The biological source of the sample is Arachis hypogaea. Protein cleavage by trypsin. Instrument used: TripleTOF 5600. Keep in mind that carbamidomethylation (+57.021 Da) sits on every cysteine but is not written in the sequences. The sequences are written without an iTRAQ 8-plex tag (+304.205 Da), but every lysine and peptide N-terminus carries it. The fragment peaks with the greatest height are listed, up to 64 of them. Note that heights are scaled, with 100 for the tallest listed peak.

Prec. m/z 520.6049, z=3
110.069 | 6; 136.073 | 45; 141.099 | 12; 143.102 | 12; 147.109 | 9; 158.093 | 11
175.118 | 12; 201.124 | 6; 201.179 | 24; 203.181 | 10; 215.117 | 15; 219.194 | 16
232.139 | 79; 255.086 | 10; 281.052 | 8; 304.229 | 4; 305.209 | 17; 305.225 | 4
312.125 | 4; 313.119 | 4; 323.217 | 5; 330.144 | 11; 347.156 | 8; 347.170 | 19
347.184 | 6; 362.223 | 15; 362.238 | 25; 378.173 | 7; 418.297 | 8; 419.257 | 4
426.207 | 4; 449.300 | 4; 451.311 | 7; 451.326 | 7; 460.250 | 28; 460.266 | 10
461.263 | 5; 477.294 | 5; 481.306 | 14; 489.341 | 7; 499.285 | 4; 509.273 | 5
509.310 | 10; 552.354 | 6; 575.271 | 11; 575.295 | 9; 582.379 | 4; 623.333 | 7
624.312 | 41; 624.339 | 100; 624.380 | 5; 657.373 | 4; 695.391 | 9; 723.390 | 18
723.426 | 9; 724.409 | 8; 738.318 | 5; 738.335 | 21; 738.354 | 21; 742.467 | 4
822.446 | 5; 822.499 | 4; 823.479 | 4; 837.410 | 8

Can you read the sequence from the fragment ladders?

The precursor has m/z 520.6049 and charge 3+, which gives a neutral mass of 1558.793 Da.

y ions in order from the C-terminus, measured from water plus a proton (19.018):
y1 175.118: +156.100 = R
y2 232.139: +57.021 = G
y3 347.170: +115.031 = tentatively D
y4 460.250: +113.080 = L/I
y5 575.271: +115.021 = D
y6 738.335: +163.064 = Y
y7 837.410: +99.075 = V
Last y -> MH+ (whole peptide): 722.39 = an unresolved gap

In the b series, reading runs from the N-terminus and begins at a proton (1.007):
b1 362.238: +361.231 = G with the terminal +304.21
b2 509.310: +147.072 = F
b3 624.339: +115.029 = D
b4 723.390: +99.051 = V

Result: GFDVVYDL[115.031]GR, incomplete where a mass is shown. I and L are not distinguished.

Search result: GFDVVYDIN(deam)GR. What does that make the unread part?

N(deam) weighs 115.027, for the gap of 115.031.
The peptide's calculated mass is 1558.793 Da.

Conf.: 99%
Fragment ions: imm Y = 136.073, y1-NH3 = 158.093, y1 = 175.118, y2-NH3 = 215.117, y2 = 232.139, whole tag = 305.209, y3-NH3 = 330.144, y3 = 347.170, b1 = 362.238, y4 = 460.250, a2 = 481.306, b2 = 509.310, y5 = 575.271, b3 = 624.339, b4 = 723.390, y6 = 738.335, y7 = 837.410